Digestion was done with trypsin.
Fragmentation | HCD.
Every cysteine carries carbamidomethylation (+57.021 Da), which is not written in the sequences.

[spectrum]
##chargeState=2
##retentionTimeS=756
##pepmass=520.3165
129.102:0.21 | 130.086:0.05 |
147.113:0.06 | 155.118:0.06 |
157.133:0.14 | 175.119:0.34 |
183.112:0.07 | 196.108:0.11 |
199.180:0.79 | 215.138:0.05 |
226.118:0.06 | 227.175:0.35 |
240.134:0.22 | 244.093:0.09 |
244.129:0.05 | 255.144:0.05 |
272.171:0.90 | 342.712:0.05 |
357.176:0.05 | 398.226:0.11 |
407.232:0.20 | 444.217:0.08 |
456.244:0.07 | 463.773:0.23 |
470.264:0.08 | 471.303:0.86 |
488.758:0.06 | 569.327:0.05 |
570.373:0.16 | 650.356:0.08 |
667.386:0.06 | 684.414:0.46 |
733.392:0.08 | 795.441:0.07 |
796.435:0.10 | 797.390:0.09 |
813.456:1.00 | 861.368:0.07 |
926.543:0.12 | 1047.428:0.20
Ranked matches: {"LLENVPAKR": 0.99}
Mods: none | Calculated mass: 1038.6186 Da | Observed mass: 1038.618 Da | Order not shown by the fragments: P6-K8
Labelled peaks: 175.119 is y1; 471.303 is y4; 570.373 is y5; 684.414 is y6; 342.712 is y6++; 813.456 is y7; 407.232 is y7++; 926.543 is y8; 463.773 is y8++; 227.175 is b2; 470.264 is b4; 569.327 is b5; 667.386 is y6-NH3; 795.441 is y7-H2O; 796.435 is y7-NH3; 398.226 is y7-H2O++; 199.180 is a2; 244.093 is internal EN; 357.176 is internal LEN; 456.244 is internal LENV